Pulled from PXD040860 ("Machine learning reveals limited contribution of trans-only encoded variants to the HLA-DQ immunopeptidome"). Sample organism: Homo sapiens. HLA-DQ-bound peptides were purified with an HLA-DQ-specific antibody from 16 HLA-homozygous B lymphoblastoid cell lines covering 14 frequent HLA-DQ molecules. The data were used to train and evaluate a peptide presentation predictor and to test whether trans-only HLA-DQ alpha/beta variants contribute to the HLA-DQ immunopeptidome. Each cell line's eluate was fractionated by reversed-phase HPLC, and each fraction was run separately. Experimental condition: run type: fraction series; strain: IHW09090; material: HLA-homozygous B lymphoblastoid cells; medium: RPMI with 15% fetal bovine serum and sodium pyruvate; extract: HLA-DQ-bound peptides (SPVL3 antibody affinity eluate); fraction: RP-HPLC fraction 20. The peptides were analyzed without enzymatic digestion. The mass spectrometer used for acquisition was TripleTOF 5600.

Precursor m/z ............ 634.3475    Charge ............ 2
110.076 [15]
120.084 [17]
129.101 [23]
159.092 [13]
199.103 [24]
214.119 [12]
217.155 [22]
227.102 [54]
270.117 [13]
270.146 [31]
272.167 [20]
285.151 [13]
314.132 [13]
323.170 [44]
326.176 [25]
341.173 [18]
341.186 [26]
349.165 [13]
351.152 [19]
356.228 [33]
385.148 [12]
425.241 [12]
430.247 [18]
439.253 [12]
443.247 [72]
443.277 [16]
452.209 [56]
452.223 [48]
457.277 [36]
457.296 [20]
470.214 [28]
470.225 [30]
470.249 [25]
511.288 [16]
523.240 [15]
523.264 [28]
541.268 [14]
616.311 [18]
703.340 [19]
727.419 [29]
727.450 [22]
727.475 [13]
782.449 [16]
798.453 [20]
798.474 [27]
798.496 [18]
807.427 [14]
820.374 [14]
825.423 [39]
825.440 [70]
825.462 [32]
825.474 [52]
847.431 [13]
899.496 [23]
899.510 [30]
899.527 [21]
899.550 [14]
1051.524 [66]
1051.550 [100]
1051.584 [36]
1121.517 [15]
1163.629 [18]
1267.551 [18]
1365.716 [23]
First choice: [Gln->pyro-Glu]-QASVTAGKVPEVV, probable, 90%
Calculated monoisotopic mass: 1266.6820 Da; Error: -1.2 ppm; Intensity explained: 28%; Protein match: TNFAIP3-interacting protein 1 (TNIP1, Q15025); Protein positions: 282-294; Taxon: Homo sapiens; Order not fixed by the main ion series: Q1-V4, G7-V9, P10-E11
Marked peaks: y2 217.155 | y4 443.247 | y8 798.474 | y9 899.527 | b5 470.225 | b6 541.268 | b9 825.440 | b11 1051.550 | y4-H2O 425.241 | b5-H2O 452.209 | b9-H2O 807.427 | internal AGKV 356.228